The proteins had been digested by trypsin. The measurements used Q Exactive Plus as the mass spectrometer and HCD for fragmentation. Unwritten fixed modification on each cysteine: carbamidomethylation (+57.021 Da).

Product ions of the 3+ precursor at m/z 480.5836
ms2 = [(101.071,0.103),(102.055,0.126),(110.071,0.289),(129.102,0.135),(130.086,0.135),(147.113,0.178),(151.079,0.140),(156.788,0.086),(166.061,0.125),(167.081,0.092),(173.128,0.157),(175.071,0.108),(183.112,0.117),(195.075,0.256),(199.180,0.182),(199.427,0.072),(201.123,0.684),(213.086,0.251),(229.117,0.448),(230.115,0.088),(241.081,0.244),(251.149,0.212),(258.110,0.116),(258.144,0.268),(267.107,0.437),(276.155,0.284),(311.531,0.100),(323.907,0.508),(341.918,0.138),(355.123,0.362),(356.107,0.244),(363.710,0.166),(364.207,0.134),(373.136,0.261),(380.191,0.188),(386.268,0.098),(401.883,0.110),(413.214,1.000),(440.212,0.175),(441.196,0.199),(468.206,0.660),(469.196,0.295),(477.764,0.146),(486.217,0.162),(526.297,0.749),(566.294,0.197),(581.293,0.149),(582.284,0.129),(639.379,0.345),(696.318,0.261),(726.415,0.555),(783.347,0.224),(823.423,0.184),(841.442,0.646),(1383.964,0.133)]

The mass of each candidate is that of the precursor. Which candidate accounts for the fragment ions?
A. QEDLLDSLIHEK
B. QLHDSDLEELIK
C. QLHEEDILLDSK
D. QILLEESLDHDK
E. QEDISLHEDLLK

Which one? A, QEDLLDSLIHEK.

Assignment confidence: confident
Assigned peaks: 101.071 [a1], 102.055 [imm(E)], 110.071 [imm(H)], 129.102 [y1-H2O], 130.086 [y1-NH3], 147.113 [y1], 173.128 [internal SL-CO], 183.112 [internal SL-H2O], 201.123 [internal SL], 229.117 [internal DL], 230.115 [a2], 241.081 [b2-NH3], 251.149 [internal IH], 258.110 [b2], 258.144 [y2-H2O], 267.107 [internal HE], 276.155 [y2], 355.123 [b3-H2O], 356.107 [b3-NH3], 363.710 [y6++], 373.136 [b3], 380.191 [internal IHE], 413.214 [y3], 468.206 [b4-H2O], 469.196 [b4-NH3], 477.764 [y8++], 486.217 [b4], 526.297 [y4], 581.293 [b5-H2O], 639.379 [y5], 696.318 [b6-H2O], 726.415 [y6], 783.347 [b7-H2O], 823.423 [y7-H2O], 841.442 [y7]